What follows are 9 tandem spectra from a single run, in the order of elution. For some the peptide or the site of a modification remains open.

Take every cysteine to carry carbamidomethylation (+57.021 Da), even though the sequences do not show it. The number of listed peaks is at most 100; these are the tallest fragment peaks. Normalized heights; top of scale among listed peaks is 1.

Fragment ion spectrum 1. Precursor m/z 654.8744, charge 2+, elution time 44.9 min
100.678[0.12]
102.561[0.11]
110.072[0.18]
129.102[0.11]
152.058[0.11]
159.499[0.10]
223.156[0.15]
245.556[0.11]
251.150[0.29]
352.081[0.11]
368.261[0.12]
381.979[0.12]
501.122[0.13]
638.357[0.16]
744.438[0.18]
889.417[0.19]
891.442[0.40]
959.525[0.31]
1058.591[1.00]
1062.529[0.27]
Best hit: HLVSQSAQVIAR, probable
Error: +2.5 ppm; Precursor neutral mass: 1307.734 Da
Assigned peaks:
y10	1058.591
y9	959.525
b2	251.150
y7	744.438
immonium H	110.072
a2	223.156

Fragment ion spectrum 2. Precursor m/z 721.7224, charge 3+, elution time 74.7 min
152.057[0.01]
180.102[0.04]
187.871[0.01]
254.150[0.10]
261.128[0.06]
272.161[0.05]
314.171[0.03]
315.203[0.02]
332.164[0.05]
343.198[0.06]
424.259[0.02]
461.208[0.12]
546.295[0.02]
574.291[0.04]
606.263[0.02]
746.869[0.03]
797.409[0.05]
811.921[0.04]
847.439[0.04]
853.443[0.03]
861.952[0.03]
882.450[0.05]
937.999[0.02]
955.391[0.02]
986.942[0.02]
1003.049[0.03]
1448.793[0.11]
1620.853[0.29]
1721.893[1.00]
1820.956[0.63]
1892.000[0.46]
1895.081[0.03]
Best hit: GTLAVTGDAFSRQESGVALRK, probable
Error: +0.5 ppm; Precursor neutral mass: 2162.145 Da
Assigned peaks:
y16	1721.893
y17	1820.956
y18	1892.000
y15	1620.853
y13	1448.793
b3-H2O	254.150
b4	343.198
b3	272.161
y19 2+	1003.049
b5-H2O	424.259
y18-NH3 2+	937.999
a4	315.203

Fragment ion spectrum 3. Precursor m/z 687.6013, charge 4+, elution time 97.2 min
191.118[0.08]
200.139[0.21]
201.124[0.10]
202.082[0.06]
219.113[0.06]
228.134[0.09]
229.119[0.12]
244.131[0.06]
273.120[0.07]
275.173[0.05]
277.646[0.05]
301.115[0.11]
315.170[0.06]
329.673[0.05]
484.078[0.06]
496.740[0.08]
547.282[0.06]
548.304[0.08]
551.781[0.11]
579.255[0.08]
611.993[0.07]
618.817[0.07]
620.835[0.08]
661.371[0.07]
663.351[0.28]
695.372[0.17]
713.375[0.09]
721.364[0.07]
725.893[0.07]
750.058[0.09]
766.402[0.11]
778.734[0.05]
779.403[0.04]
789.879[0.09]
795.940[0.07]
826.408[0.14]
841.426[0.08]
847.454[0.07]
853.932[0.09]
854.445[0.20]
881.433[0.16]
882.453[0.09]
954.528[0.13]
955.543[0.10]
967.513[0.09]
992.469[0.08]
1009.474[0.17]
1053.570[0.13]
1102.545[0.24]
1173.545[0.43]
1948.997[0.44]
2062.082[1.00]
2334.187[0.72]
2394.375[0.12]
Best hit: GENLSNALIEKEIYAPAGREMWQK, probable
Error: +0.5 ppm; Precursor neutral mass: 2746.376 Da
Assigned peaks:
y17	2062.082
y20	2334.187
y16	1948.997
y9	1102.545
internal-NL-CO	200.139
y22 3+	854.445
b3	301.115
y9 2+	551.781
internal-LS	201.124
y14 2+	853.932
internal-NL	228.134
a3	273.120
internal-SN	202.082
y20 3+	778.734
y2	275.173
b14-NH3 2+	779.403
Apparently also in the isolation window: LDKDQLIAGVQDAFADKSK (3+, m/z 688.03): b2 229.119, y5 548.304, y6 695.372, y8 881.433, b9 954.528

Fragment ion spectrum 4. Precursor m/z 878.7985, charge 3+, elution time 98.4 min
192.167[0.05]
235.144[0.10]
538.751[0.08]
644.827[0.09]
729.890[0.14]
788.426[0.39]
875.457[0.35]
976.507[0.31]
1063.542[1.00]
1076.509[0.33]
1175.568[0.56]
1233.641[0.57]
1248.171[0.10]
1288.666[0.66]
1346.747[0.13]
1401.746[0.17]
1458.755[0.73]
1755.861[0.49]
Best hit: YVEAVGREGDVLLGISTSGNSGNVIK, probable
Error: +2.9 ppm; Precursor neutral mass: 2633.374 Da
Assigned peaks:
y11	1063.542
b14	1458.755
b12	1288.666
y13	1233.641
b11	1175.568
y8	788.426
y9	875.457
b10	1076.509
y10	976.507
b13	1401.746
b14 2+	729.890
y14	1346.747
a2	235.144
b12 2+	644.827
b10 2+	538.751

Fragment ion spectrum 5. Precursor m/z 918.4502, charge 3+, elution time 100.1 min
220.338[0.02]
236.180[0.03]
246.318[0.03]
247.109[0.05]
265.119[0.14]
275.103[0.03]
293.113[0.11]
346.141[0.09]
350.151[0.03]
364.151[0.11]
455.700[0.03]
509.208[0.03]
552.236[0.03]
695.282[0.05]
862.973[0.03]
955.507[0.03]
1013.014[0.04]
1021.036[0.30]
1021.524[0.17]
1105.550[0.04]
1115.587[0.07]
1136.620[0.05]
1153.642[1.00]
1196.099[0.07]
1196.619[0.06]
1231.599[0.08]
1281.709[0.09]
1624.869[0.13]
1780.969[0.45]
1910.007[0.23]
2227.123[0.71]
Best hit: EYAYWMEGVETLQPGQQNQRVVK, probable
Error: +0.3 ppm; Precursor neutral mass: 2752.329 Da
Assigned peaks:
y10	1153.642
y19	2227.123
y16	1780.969
y18 2+	1021.036
y17	1910.007
a2	265.119
y14	1624.869
b3	364.151
b2	293.113
y11	1281.709
b3-H2O	346.141
b5-H2O	695.282
y10-NH3	1136.620
y19-NH3 2+	1105.550
internal-YW	350.151
y17 2+	955.507
b2-H2O	275.103
b4-H2O	509.208

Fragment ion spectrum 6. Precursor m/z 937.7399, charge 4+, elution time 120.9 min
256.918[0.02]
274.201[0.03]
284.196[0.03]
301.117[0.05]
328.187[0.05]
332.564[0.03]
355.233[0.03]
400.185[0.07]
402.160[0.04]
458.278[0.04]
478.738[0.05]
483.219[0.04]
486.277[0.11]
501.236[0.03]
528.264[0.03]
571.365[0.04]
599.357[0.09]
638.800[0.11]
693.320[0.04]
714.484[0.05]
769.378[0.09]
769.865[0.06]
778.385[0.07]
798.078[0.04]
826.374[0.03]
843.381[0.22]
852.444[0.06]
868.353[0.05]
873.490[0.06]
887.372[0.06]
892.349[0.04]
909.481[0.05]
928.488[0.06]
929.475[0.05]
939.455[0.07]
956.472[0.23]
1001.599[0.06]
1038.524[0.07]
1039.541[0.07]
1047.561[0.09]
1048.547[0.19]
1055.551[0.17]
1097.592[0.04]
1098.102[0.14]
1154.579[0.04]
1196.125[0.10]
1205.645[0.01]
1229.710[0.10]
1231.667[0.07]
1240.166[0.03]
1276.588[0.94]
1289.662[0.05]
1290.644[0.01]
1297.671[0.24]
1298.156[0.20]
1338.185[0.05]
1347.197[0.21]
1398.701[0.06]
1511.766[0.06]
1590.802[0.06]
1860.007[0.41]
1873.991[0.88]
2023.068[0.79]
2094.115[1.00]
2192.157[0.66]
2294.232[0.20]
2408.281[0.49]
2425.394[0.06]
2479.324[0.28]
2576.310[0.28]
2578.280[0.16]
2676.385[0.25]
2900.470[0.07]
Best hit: VANDQSIDLVVDANTVAYNSSDVKDITADVLKQVK, probable
Error: +2.4 ppm; Precursor neutral mass: 3746.930 Da
Assigned peaks:
y19	2094.115
y18	2023.068
y22	2408.281
y17	1860.007
y23	2479.324
y24-H2O	2576.310
y25-NH3	2676.385
y24 2+	1297.671
b9	956.472
b8	843.381
y25 2+	1347.197
y21	2294.232
b10	1055.551
y11	1229.710
y22-NH3 2+	1196.125
y19 2+	1047.561
b4	400.185
y23-NH3 2+	1231.667
b10-NH3	1038.524
b9-NH3	939.455
y9	1001.599
y16 2+	873.490
y25-H2O 2+	1338.185
internal-AND	301.117
internal-DLV	328.187
y6	714.484
internal-DANT	402.160
y23 2+	1240.166
b8-NH3	826.374

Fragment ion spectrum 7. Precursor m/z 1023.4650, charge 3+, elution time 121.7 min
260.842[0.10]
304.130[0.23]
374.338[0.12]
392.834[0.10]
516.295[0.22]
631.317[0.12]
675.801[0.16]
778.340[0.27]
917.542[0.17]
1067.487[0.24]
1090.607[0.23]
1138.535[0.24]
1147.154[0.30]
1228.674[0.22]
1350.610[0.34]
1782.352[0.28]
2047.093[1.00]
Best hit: GTYVFTNDFAALMADTPDAPDSHDPLMR, possible
Precursor neutral mass: 3067.373 Da
Assigned peaks:
y12	1350.610
y10	1138.535
y9	1067.487
b3-H2O	304.130
y4	516.295
y12 2+	675.801
y5	631.317

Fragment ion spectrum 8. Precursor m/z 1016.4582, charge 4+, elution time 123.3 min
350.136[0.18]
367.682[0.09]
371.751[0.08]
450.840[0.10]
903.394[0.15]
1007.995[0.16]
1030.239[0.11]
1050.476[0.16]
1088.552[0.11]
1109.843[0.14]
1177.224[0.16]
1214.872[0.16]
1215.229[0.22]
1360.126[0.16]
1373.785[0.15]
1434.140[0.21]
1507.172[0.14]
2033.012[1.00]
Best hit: ADYADSLTENGTHGSDSLESAQREIAFFFGEGEVCPR, possible
Precursor neutral mass: 4061.804 Da
Assigned peaks:
b3	350.136
b26 2+	1360.126
y33 3+	1214.872
y9	1050.476
y8	903.394
y30 3+	1109.843
b28 2+	1507.172

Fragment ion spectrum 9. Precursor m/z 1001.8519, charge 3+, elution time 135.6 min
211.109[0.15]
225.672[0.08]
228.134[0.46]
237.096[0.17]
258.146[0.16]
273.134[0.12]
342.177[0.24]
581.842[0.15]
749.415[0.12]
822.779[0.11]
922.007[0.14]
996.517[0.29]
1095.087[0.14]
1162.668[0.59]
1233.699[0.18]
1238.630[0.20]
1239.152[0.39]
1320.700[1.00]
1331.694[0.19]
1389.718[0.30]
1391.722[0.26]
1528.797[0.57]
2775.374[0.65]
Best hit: VQNWTDALFSLTVHAPINPFTAGQFTK, probable
Error: +1.6 ppm; Precursor neutral mass: 3002.534 Da
Assigned peaks:
y12	1320.700
y14	1528.797
b2	228.134
y9	996.517
y13	1391.722
b3	342.177
y23 2+	1238.630
y24 2+	1331.694
b2-NH3	211.109
y20 2+	1095.087

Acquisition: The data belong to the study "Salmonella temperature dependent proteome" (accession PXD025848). Taxonomy: Salmonella enterica subsp. enterica serovar Typhimurium str. 14028S. The study examines how Salmonella Typhimurium adapts its proteome to growth outside the host, combining nutrient-rich (LB) or minimal (PCN) medium with growth temperatures from 8 °C to 37 °C. Whole-cell lysates of wild-type cultures at late-log phase were analysed by label-free quantification, with three biological replicates per condition. Each lower temperature was compared with 37 °C in the same medium. Recorded for this sample: strain: 14028s (NCTC 12023); genotype: wild type; material: whole cell lysate; treatment: growth temperature 20 °C; medium: LB medium. Proteolytic enzyme: trypsin. Which instrument? Q Exactive.